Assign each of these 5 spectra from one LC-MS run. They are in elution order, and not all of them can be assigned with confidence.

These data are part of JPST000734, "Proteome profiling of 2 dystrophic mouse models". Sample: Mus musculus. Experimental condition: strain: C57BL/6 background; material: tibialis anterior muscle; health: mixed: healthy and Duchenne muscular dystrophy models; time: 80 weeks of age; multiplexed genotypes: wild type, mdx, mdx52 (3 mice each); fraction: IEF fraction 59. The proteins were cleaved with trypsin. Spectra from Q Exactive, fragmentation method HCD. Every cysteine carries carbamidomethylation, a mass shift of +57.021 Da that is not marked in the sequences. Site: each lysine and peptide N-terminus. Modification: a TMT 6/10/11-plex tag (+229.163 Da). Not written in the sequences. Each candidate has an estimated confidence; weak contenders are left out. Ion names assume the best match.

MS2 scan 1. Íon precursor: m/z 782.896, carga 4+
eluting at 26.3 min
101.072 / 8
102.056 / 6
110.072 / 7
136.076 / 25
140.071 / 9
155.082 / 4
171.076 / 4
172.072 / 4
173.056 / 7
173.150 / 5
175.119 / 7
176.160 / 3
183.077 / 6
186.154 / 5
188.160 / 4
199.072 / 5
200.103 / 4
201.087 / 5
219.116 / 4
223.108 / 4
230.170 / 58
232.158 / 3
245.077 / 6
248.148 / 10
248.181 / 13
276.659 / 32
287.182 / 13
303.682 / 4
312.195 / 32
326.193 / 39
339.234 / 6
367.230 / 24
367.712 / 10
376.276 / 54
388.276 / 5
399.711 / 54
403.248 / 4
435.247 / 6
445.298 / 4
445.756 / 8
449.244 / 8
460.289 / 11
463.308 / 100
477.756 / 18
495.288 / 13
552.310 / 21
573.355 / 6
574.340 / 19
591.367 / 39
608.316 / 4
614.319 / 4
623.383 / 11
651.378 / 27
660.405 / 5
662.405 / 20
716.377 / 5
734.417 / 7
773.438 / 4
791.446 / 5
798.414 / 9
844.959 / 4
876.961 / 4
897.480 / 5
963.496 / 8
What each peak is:
| m/z | ion |
|---|---|
| 101.072 | Imm-Q |
| 102.056 | Imm-E |
| 110.072 | Imm-H |
| 136.076 | Imm-Y |
| 173.056 | int(GD) |
| 183.077 | int(EA-H2O) |
| 200.103 | int(AQ) |
| 201.087 | int(EA) |
| 230.170 | tag ion |
| 232.158 | y2(2+) |
| 245.077 | int(DE) |
| 248.148 | b2(2+) |
| 276.659 | b3(2+) |
| 287.182 | y3-H2O(2+) |
| 326.193 | b4(2+) |
| 339.234 | a1 |
| 367.230 | b1 |
| 376.276 | y1 |
| 399.711 | b5(2+) |
| 445.298 | y2-H2O |
| 449.244 | b6(2+) |
| 463.308 | y2 |
| 477.756 | b7(2+) |
| 495.288 | b2 |
| 552.310 | b3 |
| 573.355 | y3-H2O |
| 574.340 | y3-NH3 |
| 591.367 | y3 |
| 623.383 | a4 |
| 651.378 | b4 |
| 662.405 | y4 |
| 734.417 | b5-CH4SO |
| 773.438 | y5-H2O |
| 791.446 | y5 |
| 798.414 | b5 |
| 897.480 | b6 |
| 963.496 | y7 |
Proposed sequence: HQGVM[Oxidation]VGMGQKDCYVGDEAQSK via the M+1 peak
Match confidence: 0.95
Matched intensity: 80%; Neutral mass: 3127.555 Da (M+1 peak)

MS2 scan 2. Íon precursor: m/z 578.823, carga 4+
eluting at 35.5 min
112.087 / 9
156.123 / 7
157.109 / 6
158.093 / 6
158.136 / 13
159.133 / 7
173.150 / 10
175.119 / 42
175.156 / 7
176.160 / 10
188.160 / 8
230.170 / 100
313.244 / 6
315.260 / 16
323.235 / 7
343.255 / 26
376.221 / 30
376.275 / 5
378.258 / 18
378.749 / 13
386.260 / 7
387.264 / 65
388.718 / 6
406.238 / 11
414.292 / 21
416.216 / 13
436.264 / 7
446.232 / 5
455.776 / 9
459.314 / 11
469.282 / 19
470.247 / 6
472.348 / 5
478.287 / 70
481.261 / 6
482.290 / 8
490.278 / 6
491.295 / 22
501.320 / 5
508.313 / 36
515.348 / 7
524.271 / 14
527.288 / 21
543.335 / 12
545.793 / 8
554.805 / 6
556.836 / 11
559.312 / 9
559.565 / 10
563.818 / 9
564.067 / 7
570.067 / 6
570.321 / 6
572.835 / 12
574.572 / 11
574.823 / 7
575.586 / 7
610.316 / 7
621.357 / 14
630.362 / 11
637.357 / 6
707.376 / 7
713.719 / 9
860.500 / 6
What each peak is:
| m/z | ion |
|---|---|
| 112.087 | Imm-R-NH3 |
| 157.109 | y1-H2O |
| 158.093 | y1-NH3 |
| 175.119 | y1 |
| 230.170 | tag ion |
| 315.260 | a1 |
| 323.235 | y3(2+) |
| 343.255 | b1 |
| 378.749 | y4-NH3(2+) |
| 387.264 | y4(2+) |
| 414.292 | b2 |
| 508.313 | b5(2+) |
| 543.335 | b3 |
| 572.835 | b6(2+) |
| 574.572 | prec-NH3(4+) |
| 574.823 | prec-NH3(4+) iso1 |
| 637.357 | b7(2+) |
Proposed sequence: IAEKDEEIDQLKR + a calcium ion in place of two protons (+37.947 Da) (site open)
Match confidence: 0.90
Neutral mass: 2311.263 Da

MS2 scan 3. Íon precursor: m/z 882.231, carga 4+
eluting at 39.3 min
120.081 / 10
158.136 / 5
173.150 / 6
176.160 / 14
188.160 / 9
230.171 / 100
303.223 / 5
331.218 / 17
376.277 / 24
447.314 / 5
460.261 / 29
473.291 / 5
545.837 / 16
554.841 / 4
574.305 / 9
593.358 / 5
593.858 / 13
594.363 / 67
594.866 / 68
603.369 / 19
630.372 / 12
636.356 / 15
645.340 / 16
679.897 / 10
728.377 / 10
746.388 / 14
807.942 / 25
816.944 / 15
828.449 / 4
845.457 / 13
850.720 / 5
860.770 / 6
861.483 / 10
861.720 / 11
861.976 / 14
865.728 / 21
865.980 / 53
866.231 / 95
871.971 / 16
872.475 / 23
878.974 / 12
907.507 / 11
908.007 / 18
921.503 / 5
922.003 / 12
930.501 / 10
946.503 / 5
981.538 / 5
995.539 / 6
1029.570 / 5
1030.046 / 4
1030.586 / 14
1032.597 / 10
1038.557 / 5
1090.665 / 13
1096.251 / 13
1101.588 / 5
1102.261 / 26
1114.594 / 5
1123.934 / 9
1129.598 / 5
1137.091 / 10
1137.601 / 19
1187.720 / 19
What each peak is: no assignments
Proposed sequence: no confident match
Neutral mass: 3524.895 Da

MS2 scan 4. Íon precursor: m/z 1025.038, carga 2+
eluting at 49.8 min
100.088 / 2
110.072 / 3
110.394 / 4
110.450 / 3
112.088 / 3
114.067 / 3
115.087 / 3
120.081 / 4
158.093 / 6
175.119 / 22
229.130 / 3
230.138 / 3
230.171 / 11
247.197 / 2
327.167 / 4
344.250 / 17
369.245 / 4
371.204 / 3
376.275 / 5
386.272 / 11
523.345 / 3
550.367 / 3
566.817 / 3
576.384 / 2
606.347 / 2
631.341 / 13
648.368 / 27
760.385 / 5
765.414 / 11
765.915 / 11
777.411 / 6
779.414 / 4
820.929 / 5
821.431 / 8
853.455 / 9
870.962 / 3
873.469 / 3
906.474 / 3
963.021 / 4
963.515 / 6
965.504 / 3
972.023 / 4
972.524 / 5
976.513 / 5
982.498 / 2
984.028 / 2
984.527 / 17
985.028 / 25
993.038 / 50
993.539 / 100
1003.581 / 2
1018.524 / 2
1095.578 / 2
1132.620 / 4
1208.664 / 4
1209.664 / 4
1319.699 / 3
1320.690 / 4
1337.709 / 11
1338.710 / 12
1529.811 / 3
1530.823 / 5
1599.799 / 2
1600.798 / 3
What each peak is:
| m/z | ion |
|---|---|
| 112.088 | Imm-R-NH3 |
| 120.081 | Imm-F |
| 158.093 | y1-NH3 |
| 175.119 | y1 |
| 229.130 | y2-NH3 |
| 230.171 | tag ion |
| 386.272 | b1 |
| 631.341 | b3-NH3 |
| 648.368 | b3 |
| 760.385 | b4-NH3 |
| 777.411 | b4 |
| 779.414 | b12(2+) |
| 853.455 | y9-CH4SO |
| 873.469 | b5-NH3 |
| 982.498 | y10-CH4SO |
| 993.038 | prec-CH4SO(2+) |
| 993.539 | prec-CH4SO(2+) iso1 |
| 1003.581 | b6 |
| 1095.578 | y11-CH4SO |
| 1132.620 | b7 |
| 1208.664 | y12-CH4SO |
| 1209.664 | y12-CH4SO iso1 |
| 1337.709 | y13-CH4SO |
| 1338.710 | y13-CH4SO iso1 |
| 1599.799 | y15-CH4SO |
| 1600.798 | y15-CH4SO iso1 |
Proposed sequence: RFDEILEASD[Dehydrated]GIM[Oxidation]VAR
Match confidence: 0.30
Could also be: RFDEILEAS[Dehydrated]DGIM[Oxidation]VAR (prob. 0.10); another sequence or form (prob. 0.60)
Neutral mass: 2048.061 Da

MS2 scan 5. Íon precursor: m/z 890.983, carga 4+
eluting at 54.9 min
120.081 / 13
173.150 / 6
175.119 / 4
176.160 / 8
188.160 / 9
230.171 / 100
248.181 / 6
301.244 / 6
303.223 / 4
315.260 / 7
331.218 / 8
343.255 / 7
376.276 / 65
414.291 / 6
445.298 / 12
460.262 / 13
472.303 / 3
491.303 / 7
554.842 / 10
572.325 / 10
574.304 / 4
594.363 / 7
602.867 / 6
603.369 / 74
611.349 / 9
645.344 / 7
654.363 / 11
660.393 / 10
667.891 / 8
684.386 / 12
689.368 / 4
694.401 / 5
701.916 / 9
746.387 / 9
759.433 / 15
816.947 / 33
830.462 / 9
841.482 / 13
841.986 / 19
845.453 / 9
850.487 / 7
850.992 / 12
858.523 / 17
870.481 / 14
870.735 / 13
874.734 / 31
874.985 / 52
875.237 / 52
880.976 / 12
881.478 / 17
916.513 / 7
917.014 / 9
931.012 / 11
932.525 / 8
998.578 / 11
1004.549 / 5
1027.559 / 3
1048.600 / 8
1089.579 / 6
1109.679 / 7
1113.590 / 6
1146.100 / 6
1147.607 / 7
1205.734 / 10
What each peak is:
| m/z | ion |
|---|---|
| 120.081 | Imm-F |
| 230.171 | tag ion |
| 303.223 | a1 |
| 331.218 | b1 |
| 376.276 | y1 |
| 460.262 | b2 |
| 491.303 | y2 |
| 554.842 | y5(2+) |
| 574.304 | b4 |
| 594.363 | y6-H2O(2+) |
| 603.369 | y6(2+) |
| 645.344 | b5 |
| 654.363 | y3 |
| 660.393 | y7(2+) |
| 701.916 | b10(2+) |
| 746.387 | b6 |
| 759.433 | b11(2+) |
| 816.947 | b12(2+) |
| 830.462 | int(PPKYD) |
| 845.453 | b7 |
| 874.985 | prec-CH4SO(4+) |
| 875.237 | prec-CH4SO(4+) iso1 |
| 881.478 | b13(2+) |
| 931.012 | b14(2+) |
| 1004.549 | b15(2+) |
| 1027.559 | b9-H2O |
| 1205.734 | y6 |
Proposed sequence: TEGGATVTVKDDQ[Deamidated]VFSM[Oxidation]NPPKYDK
Match confidence: 0.55
Could also be: TEGGATVTVKDDQVFSM[Oxidation]NPPKYDK via the M+1 peak (prob. 0.25); TEGGATVTVKDDQVFSM[Oxidation]N[Deamidated]PPKYDK (prob. 0.15)
Neutral mass: 3559.903 Da